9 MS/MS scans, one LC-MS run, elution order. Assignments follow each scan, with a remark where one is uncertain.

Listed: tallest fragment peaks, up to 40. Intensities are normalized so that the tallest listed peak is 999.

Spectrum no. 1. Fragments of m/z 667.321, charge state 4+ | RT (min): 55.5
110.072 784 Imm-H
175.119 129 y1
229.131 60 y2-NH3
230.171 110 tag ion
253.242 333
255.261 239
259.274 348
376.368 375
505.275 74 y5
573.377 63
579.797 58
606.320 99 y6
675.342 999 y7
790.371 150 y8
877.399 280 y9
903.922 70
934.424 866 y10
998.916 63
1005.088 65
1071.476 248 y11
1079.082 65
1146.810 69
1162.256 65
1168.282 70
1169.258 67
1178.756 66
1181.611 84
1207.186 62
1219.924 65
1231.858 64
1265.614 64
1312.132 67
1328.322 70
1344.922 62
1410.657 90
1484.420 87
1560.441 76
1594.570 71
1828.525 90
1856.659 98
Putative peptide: (tmt)-FGK(tmt)DNTENAC(cam)HGSDS(-h2o)TTSAAR
P(correct): 0.40

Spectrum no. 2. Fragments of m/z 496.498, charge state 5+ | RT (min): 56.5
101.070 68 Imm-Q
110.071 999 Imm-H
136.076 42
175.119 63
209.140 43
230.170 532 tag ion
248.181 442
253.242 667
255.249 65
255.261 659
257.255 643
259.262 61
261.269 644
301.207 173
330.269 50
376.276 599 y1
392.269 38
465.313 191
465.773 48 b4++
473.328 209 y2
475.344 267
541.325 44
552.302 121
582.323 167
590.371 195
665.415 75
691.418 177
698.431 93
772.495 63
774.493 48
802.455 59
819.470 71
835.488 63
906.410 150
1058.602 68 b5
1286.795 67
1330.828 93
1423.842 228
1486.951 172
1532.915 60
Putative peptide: (tmt)-NK(tmt)NDQPGAN(deam)LHK(tmt)PK(tmt)
P(correct): 0.45

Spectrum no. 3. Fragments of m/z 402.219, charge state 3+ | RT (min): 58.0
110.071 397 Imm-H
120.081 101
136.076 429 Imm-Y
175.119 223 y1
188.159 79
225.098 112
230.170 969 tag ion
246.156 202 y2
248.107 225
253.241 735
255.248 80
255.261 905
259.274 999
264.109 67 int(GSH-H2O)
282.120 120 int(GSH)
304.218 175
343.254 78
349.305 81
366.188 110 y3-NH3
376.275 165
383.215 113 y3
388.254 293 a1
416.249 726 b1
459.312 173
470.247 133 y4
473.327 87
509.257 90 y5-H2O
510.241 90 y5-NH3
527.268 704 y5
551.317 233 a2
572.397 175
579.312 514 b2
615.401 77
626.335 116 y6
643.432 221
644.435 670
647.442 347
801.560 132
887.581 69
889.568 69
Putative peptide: (tmt)-WYVGSHAR
P(correct): 0.99

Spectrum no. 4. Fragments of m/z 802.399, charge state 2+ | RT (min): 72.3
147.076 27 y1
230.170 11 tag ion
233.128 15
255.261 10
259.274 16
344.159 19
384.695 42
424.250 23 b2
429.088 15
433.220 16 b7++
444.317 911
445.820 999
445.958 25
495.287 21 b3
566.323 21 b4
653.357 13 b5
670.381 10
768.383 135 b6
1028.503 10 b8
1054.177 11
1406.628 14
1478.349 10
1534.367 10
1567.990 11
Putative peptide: (tmt)-GHAASDPYTAGSLQ
P(correct): 0.90

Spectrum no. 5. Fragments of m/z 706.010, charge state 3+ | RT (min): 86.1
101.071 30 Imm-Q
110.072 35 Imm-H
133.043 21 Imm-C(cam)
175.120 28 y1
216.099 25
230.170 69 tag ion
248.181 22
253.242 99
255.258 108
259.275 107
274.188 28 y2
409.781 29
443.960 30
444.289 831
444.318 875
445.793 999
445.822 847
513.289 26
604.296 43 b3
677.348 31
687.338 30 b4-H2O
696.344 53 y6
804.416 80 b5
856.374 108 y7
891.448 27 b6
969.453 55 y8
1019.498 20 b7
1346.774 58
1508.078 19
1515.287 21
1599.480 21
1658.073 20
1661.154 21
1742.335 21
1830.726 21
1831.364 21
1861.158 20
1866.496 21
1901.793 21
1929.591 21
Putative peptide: (tmt)-VDC(cam)TVSQQLC(cam)SS(-h2o)HEVR
P(correct): 0.20
Other contenders: (tmt)-VDC(cam)TVSQQLC(cam)S(-h2o)SHEVR (0.20)
Too few site-determining ions to place the modification firmly.

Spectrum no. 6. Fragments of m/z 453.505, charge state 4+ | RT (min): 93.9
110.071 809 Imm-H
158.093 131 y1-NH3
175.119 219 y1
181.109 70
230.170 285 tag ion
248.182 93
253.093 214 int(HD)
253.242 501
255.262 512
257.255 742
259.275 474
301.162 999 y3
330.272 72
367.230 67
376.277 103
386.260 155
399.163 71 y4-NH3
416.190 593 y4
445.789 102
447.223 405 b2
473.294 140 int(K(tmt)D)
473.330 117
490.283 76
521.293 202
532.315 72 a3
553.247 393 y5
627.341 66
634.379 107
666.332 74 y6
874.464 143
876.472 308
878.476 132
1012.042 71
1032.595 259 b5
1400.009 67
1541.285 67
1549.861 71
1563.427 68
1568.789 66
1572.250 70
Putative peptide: (tmt)-GC(cam)IK(tmt)DIIHDS(-h2o)GR
P(correct): 0.85

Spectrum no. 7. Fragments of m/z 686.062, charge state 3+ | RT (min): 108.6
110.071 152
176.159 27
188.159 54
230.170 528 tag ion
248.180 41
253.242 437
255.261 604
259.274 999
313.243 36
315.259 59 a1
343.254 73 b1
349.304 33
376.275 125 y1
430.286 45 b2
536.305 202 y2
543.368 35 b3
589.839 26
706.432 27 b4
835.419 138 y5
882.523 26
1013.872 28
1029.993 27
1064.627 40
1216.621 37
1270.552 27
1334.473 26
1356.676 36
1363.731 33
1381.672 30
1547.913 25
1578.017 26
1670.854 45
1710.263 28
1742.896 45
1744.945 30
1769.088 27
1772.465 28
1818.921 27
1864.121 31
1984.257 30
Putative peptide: (tmt)-ISIYTGK(tmt)PSN(deam)C(cam)K(tmt)
P(correct): 0.95

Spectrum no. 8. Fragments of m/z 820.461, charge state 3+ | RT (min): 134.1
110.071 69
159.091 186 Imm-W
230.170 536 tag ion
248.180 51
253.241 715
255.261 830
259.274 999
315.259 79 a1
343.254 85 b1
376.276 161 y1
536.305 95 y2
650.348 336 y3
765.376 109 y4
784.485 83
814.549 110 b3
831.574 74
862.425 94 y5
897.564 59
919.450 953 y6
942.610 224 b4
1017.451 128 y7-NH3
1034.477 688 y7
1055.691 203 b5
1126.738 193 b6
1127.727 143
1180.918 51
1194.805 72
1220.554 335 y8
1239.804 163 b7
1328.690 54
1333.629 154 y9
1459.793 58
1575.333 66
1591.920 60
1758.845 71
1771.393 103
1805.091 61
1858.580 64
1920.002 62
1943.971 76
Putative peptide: (tmt)-LK(tmt)NQIALWN(deam)GPDNC(cam)K(tmt)
P(correct): 0.99

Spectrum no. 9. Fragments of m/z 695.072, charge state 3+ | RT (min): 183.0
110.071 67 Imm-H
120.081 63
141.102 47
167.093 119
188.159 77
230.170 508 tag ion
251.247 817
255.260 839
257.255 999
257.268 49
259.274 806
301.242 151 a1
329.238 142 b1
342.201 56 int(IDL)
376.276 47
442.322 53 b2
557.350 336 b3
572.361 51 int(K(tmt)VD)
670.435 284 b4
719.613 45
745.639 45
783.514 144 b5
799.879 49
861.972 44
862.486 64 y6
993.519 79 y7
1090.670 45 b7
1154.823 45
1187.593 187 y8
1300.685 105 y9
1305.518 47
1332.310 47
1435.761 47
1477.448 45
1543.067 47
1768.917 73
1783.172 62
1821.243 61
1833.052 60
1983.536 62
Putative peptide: (tmt)-VIDLLLH(cam)MNK(tmt)VDSA
P(correct): 0.90

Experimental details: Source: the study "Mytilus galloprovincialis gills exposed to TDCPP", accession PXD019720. The biological material was derived from Mytilus galloprovincialis. Digestion was done with trypsin. Mass spectrometer used: LTQ Orbitrap Elite.